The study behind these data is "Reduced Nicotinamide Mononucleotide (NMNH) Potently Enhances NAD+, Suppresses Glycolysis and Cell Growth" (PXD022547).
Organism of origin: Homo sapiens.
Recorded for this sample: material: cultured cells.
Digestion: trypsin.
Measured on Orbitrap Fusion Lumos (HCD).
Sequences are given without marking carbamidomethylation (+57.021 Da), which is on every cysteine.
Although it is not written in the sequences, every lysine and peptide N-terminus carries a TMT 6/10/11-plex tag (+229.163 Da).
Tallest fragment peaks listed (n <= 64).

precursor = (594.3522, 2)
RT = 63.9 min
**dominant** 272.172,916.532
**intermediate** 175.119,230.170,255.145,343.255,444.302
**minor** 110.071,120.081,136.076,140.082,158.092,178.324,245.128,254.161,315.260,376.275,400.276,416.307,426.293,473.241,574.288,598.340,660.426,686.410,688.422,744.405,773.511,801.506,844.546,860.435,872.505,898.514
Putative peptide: LTPFLDPR
ID confidence: 0.99
Intensity explained: 91% | Bonds covered: 6 of 7 | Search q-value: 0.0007 | Observed mass: 1186.690 Da | Order not shown by the fragments: P3-F4
Interpreted peaks: 272.172 -> y2, 916.532 -> b6, 444.302 -> b2, 175.119 -> y1, 343.255 -> b1, 230.170 -> intact tag, 255.145 -> y2-NH3, 688.422 -> b4, 315.260 -> a1, 801.506 -> b5, 416.307 -> a2, 254.161 -> y2-H2O, 473.241 -> PFLD internal, 120.081 -> immonium F, 660.426 -> a4, 773.511 -> a5, 158.092 -> y1-NH3, 426.293 -> b2-H2O, 744.405 -> y6, 245.128 -> PF internal